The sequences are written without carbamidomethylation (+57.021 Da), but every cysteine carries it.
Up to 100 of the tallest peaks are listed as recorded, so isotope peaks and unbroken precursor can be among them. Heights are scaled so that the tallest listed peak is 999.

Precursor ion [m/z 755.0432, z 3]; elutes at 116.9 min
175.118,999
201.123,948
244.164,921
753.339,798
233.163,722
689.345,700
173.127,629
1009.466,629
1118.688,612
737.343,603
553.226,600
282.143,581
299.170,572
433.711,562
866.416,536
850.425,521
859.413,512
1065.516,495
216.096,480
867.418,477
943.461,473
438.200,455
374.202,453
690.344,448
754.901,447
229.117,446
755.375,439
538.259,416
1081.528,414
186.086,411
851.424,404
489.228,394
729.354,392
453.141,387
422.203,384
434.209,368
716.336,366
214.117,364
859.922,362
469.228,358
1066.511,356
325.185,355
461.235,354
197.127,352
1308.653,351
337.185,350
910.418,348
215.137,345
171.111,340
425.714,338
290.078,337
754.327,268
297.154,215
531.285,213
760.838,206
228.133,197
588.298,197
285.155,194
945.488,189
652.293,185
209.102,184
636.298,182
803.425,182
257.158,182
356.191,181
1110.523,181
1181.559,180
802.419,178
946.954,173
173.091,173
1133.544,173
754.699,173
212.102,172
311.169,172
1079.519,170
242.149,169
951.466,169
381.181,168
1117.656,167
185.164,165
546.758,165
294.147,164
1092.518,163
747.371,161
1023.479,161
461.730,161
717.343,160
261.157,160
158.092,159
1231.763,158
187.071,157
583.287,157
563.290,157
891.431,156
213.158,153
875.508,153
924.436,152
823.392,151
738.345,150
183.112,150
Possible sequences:
- QGLM[+15.9949]TTVHAATASQLTVDGSMK | very likely
Modifications: oxidation on M4; Error: +4.1 ppm; Share of listed intensity explained: 28%; Cleavages seen: 9 of 21; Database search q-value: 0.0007; From protein: Glyceraldehyde-3-phosphate dehydrogenase (PANT1444_LOCUS10262, A0A7S0EMD8); Species: Phaeocystis antarctica; Neutral mass: 2262.108 Da; Order not shown by the fragments: Q1-G2, M4-V7, H8-A9, A10-A12, S13-Q14, V17-D18, G19-K22
Peaks accounted for: 1009.466 [b10-17], 737.343 [y7], 282.143 [b3-17], 299.170 [b3], 433.711 [b8-18(2+)], 866.416 [b8-18], 850.425 [y8], 1065.516 [y10], 867.418 [b8-18 M+1], 186.086 [b2], 851.424 [y8 M+1], 729.354 [b7-18], 422.203 [y4], 434.209 [b8-18(2+) M+1], 469.228 [b9-18(2+)], 1066.511 [y10 M+1], 1308.653 [y13], 425.714 [y8(2+)], 636.298 [y6], 1110.523 [b11-17], 1181.559 [b12-17], 747.371 [b7], 158.092 [a2], 738.345 [y7 M+1]

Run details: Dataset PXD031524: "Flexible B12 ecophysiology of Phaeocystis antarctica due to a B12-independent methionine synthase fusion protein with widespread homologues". The biological material was derived from Phaeocystis antarctica. Digestion: trypsin. Measured on Q Exactive.